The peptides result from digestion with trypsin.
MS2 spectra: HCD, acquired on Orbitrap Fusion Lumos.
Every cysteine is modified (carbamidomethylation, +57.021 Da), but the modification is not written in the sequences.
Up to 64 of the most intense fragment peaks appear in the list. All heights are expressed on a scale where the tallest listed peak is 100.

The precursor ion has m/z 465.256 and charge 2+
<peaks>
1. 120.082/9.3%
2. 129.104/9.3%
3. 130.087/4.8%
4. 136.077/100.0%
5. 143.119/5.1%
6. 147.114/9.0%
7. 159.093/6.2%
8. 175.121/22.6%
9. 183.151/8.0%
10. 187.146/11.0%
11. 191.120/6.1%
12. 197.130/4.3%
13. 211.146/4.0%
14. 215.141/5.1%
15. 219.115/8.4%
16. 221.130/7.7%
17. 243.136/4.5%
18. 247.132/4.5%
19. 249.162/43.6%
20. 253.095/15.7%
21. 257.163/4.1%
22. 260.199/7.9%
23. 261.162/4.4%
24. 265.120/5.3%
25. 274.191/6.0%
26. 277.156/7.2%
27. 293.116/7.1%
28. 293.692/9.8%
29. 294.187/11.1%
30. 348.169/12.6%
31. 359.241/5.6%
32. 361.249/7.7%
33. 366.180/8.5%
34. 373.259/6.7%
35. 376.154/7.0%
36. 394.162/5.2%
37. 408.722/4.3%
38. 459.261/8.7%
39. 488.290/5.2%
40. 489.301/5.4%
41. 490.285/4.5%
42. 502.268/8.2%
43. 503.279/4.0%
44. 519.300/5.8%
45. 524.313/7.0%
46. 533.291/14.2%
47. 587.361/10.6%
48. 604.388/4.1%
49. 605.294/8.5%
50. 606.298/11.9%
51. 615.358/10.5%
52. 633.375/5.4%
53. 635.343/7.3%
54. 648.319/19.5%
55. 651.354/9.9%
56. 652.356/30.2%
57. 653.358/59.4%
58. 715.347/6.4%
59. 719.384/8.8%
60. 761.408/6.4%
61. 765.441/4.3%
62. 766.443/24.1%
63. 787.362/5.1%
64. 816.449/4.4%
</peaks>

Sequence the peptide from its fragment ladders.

For the precursor at m/z 465.256 in charge state 2+, the neutral mass is 928.497 Da.

y series read C-terminus first; origin at water plus a proton (19.018):
y1 147.114: +128.096 = K
y2 260.199: +113.085 = L/I
y3 361.249: +101.050 = T
y4 524.313: +163.064 = Y
y5 653.358: +129.045 = E
y6 766.443: +113.085 = L/I
Mass difference, last y ion to MH+: 163.06 = Y

Assigned peptide YLEYTLK, theoretical mass 928.491 Da. The steps do not tell L from I, so the letters chosen there are not shown by the ladders.

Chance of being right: 99%
Peak identities:
y1-H2O	129.104
y1-NH3	130.087
imm Y	136.077
y1	147.114
a2	249.162
y2	260.199
b2	277.156
y3	361.249
int. EYT-H2O	376.154
int. EYT	394.162
y4	524.313
y5-H2O	635.343
y5	653.358
y6	766.443